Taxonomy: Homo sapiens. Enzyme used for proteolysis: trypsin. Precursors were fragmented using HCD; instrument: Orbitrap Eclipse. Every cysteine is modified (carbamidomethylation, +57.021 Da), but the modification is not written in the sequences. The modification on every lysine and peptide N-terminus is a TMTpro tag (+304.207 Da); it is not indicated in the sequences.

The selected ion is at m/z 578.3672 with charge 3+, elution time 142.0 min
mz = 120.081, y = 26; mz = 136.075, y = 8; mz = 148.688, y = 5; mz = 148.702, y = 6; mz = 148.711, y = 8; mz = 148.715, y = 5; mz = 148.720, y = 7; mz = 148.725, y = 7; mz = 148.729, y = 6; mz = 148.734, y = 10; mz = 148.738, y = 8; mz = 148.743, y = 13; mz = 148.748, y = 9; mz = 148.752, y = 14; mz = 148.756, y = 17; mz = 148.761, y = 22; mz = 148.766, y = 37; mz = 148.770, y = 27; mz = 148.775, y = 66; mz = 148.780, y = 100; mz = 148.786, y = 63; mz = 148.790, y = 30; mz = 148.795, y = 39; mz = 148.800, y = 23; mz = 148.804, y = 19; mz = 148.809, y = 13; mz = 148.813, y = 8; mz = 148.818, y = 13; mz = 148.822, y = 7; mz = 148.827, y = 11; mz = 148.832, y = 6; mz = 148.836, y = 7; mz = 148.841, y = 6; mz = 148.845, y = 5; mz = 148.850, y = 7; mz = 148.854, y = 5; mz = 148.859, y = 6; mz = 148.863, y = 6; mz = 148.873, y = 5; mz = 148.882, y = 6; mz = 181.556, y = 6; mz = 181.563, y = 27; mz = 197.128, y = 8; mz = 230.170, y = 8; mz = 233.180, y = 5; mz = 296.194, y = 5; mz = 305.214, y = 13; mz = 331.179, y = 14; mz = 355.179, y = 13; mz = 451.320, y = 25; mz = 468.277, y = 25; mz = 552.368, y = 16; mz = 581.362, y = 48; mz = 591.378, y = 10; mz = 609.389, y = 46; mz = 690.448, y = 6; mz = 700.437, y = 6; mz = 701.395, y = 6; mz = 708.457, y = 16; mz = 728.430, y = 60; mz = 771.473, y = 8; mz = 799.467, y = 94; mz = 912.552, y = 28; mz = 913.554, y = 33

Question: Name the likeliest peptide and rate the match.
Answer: YLFALLVGTK
Reliability: confident, 99%

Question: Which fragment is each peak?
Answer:
120.081	Imm-F
136.075	Imm-Y
296.194	y3-H2O++
305.214	whole tag
451.320	y1
468.277	b1
552.368	y2
581.362	b2
591.378	y3-H2O
609.389	y3
690.448	y4-H2O
700.437	a3
708.457	y4
728.430	b3
771.473	a4
799.467	b4
912.552	b5